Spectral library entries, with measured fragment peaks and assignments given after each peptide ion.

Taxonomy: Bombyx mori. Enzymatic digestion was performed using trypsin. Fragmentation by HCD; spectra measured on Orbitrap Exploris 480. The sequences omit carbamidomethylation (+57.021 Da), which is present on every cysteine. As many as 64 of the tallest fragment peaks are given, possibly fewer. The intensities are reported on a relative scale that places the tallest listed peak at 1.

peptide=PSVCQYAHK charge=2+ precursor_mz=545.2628
116.072(0.09);120.082(0.18);127.088(0.11);129.067(0.12);129.103(1.00) (y(1)-H2O);130.066(0.14);130.087(0.38) (y(1)-NH3);133.044(0.12) (C(cam) immonium);136.077(0.88) (Y immonium);147.114(0.59) (y(1))
150.092(0.24);155.082(0.13);156.078(0.13);157.098(0.38) (a(2));158.094(0.09);159.114(0.11);167.082(0.26) (b(2)-H2O);173.130(0.34);175.121(0.50);181.098(0.30)
185.093(0.65) (b(2));191.085(0.12);201.125(0.16);205.099(0.24);209.141(0.15);213.089(0.11);218.151(0.10);222.126(0.18);237.136(0.17);244.165(0.16)
246.126(0.09);266.158(0.22);268.167(0.22);278.156(0.21);284.173(0.34) (y(2));289.100(0.10);345.217(0.37);355.211(0.16) (y(3));363.140(0.17);404.231(0.15)
427.173(0.16);428.291(0.10);491.260(0.47);518.273(0.12) (y(4));523.209(0.10);526.243(0.15);536.271(0.11);577.270(0.12);600.299(0.10);602.288(0.16)
620.306(0.45);625.314(0.11);686.383(0.11);735.329(0.23);760.398(0.12);798.404(0.13);806.367(0.47) (y(6));819.388(0.18);846.364(0.20);863.401(0.10)
877.458(0.09);889.449(0.16);905.436(0.29) (y(7));992.469(0.53) (y(8))
Confidence in the match: 0.99

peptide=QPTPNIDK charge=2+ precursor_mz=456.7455
101.072(0.18) (a(1));102.056(0.17);104.053(0.07);110.072(0.40);112.088(0.20);113.072(0.06);115.088(0.12);116.071(0.10);120.082(0.33);129.067(0.06)
129.103(1.00) (y(1)-H2O);130.087(0.58) (y(1)-NH3);136.077(0.52);143.083(0.07);147.114(0.85) (y(1));157.134(0.12);158.094(0.22);171.114(0.08) (internal-PT-CO);172.073(0.12);175.120(0.55)
180.115(0.11);181.098(0.38) (internal-PT-H2O);198.125(0.06) (a(2));199.109(0.10) (internal-PT);208.110(0.38) (b(2)-H2O);209.093(0.43) (b(2)-NH3);212.104(0.39) (internal-PN);226.120(0.17) (b(2));228.136(0.08) (internal-NI);232.142(0.10)
244.131(0.10) (y(2)-H2O);245.116(0.06) (y(2)-NH3);247.110(0.08);262.142(0.59) (y(2));265.125(0.06);283.109(0.24);293.666(0.23) (y(5)++);309.160(0.10) (b(3)-H2O);310.141(0.08) (b(3)-NH3);313.154(0.11) (internal-TPN)
325.163(0.08);342.188(0.06);360.199(0.08);370.188(0.13);375.228(0.18) (y(3));393.217(0.16);398.241(0.06);423.164(0.13);426.235(0.07) (internal-TPNI);429.221(0.07)
439.216(0.11);440.207(0.28);447.741(0.58) (prec-H2O++);472.240(0.06) (y(4)-NH3);489.272(0.22) (y(4));520.254(0.41) (b(5)-H2O);541.262(0.08);569.296(0.06) (y(5)-NH3);586.325(0.90) (y(5));605.346(0.27)
633.342(0.13) (b(6)-H2O);687.373(0.30) (y(6));727.286(0.08);748.369(0.33) (b(7)-H2O)
Confidence in the match: 0.99